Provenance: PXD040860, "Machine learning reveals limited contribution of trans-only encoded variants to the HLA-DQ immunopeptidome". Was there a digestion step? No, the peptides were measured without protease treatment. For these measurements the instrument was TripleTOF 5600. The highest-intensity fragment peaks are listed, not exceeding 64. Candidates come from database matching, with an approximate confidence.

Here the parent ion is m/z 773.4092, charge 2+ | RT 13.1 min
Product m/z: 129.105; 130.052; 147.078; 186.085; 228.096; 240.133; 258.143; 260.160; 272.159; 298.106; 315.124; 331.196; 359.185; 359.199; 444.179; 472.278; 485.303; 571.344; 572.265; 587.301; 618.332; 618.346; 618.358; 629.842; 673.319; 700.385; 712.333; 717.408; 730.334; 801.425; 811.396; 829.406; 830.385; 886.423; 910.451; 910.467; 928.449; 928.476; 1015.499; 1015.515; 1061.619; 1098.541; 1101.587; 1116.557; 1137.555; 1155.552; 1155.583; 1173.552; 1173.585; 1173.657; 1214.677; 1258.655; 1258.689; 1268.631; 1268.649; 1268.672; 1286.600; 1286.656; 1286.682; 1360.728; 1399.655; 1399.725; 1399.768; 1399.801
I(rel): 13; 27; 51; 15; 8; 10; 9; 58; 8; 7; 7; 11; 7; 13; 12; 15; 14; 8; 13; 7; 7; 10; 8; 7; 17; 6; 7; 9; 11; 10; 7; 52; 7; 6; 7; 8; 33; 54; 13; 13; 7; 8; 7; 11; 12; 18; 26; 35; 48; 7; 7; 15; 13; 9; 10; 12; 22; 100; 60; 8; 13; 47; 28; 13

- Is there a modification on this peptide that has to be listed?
  No reportable modification.

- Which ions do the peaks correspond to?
  147.078: y(1) +Q; 260.160: y(2) +I; 618.346: y(6); 717.408: y(7) +V; 673.319: b(6); 730.334: b(7) +G; 829.406: b(8) +V; 928.476: b(9) +V; 1015.499: b(10) +S; 1116.557: b(11) +T; 1173.585: b(12) +G; 587.301: b(12)^2; 1286.656: b(13) +L; 1399.725: b(14) +I; 700.385: b(14)^2; 130.052: y(1)-NH3; 712.333: b(7)-H2O; 811.396: b(8)-H2O; 910.467: b(9)-H2O; 1098.541: b(11)-H2O; 1155.552: b(12)-H2O; 1268.649: b(13)-H2O; 240.133: EK-H2O internal; 258.143: EK internal; 272.159: TGL internal

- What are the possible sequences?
  SQEEKAGVVSTGLIQ (0.99)